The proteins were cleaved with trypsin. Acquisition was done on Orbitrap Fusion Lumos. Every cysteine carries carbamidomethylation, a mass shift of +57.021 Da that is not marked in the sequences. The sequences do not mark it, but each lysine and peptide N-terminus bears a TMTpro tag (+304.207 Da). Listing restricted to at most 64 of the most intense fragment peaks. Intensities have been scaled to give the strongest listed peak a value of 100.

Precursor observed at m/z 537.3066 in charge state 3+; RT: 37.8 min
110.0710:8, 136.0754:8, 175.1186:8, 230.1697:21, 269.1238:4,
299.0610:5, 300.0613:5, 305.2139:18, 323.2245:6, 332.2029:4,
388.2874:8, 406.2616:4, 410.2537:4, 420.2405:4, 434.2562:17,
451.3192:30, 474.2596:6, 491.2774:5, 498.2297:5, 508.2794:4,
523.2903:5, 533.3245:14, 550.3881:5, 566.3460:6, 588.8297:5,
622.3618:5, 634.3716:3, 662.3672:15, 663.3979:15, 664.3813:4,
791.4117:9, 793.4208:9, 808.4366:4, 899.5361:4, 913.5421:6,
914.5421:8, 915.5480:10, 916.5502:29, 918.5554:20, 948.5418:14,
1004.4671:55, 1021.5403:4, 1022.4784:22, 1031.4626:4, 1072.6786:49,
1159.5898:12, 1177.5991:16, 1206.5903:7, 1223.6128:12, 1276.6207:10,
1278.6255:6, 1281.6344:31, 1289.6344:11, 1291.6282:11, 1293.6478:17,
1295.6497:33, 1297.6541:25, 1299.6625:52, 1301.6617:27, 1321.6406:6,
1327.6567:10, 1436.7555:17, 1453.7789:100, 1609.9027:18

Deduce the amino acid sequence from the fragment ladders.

Precursor neutral mass is 1608.898 Da (m/z 537.3066, charge state 3+).

y ladder (C-terminus first), start = water + proton (19.018):
y1 451.3192: +432.3014 = K(+304.21)
y2 566.3460: +115.0268 = D
y3 663.3979: +97.0519 = P
y5 948.5418: +285.1439 = maybe E + R, or V + W; order not shown
From the last y ion to the whole peptide (MH+): 661.36 = a gap, left open

b series read N-terminus first; origin at a proton (1.007):
b1 434.2562: +433.2489 = E with the terminal +304.21
b2 533.3245: +99.0683 = V
b3 662.3672: +129.0427 = E
b4 791.4117: +129.0445 = E
b? 1159.5898: +368.1781 = a gap, left open
Beyond the last b ion, up to the whole peptide (MH+, less water): 432.30 = K(+304.21)

Given the precursor mass, the b ion at 791.4117 and the y ion at 663.3979 break bonds that are 156.10 apart: R

EVEERPDK matches; calculated mass 1608.897 Da.

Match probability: 0.99
Ion assignments: y1 +K (451.3192) | y2 +D (566.3460) | y3 +P (663.3979) | y3^2 (332.2029) | y4^2 +R (410.2537) | y5 +E (948.5418) | y7^2 +VE (588.8297) | b1 +E (434.2562) | b2 +V (533.3245) | b3 +E (662.3672) | b4 +E (791.4117) | b5^2 +R (474.2596) | b7 +PD (1159.5898) | a1 (406.2616) | a3 (634.3716) | prec (1609.9027) | intact tag (305.2139)